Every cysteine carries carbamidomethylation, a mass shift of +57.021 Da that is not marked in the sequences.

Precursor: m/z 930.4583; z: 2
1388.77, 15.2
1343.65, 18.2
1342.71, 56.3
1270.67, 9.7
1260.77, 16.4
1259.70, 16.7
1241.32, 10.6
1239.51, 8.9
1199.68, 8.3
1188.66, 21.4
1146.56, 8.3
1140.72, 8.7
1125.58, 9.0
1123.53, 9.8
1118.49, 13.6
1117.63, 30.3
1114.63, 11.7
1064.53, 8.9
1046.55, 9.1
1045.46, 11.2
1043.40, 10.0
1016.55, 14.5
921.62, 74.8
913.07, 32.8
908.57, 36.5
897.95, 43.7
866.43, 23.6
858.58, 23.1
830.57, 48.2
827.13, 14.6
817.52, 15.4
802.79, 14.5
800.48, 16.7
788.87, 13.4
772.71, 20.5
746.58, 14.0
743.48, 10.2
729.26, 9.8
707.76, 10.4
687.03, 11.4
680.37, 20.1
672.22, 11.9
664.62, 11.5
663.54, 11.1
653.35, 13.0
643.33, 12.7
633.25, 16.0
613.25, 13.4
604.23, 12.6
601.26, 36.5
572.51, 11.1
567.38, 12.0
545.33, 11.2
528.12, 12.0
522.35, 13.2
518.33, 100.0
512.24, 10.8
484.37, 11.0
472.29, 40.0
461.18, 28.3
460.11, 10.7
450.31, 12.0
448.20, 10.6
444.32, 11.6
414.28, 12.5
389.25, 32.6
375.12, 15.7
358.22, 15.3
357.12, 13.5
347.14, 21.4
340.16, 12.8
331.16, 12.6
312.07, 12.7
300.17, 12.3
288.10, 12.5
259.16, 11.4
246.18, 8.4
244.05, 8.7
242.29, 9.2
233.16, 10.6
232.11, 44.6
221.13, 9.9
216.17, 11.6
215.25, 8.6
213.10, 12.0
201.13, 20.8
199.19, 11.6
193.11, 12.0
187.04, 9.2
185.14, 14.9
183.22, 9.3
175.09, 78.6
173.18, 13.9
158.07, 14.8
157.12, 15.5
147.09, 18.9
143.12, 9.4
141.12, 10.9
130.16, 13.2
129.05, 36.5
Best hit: AERDEAATQAALDELTR (prob. 99%)
Elemental formula: C75H126N24O31; Precursor mass error: -0.0 ppm; Bond coverage: 13 of 16; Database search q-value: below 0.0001; Source protein: Probable methylmalonyl-CoA mutase large subunit (MSMEG_3159, A0QX36); Taxon: Mycolicibacterium smegmatis; Order taken from the database: A1-E2, Q9-A10, L15-T16
Fragment annotation: y1 175.09; y3 389.25; y4 518.33; y5 633.25; y6 746.58; y7 817.52; y9 1016.55; y10 1117.63; y11 1188.66; y12 1259.70; y13 1388.77; y15++ 830.57; b2 201.13; b3 357.12; b4 472.29; b5 601.26; b11 1114.63; b13 1342.71; y1-H2O 157.12; y2-NH3 259.16; y7-NH3 800.48; b3-NH3 340.16; a2 173.18; a4 444.32; b7 or y14-H2O++ 743.48; precursor-H2O++ 921.62; y10 13C 1118.49; y12 13C 1260.77; b13 13C 1343.65

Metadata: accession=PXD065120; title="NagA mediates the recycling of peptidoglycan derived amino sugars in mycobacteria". The sample was obtained from Mycolicibacterium smegmatis. Experimental condition: material: whole cells; medium: Middlebrook 7H9; time: mid-exponential phase (OD600 0.8); genotype: nagA deletion mutant. Enzyme: trypsin. The peptides were measured on Orbitrap Fusion. Expect fragment mass errors of up to 0.5 m/z.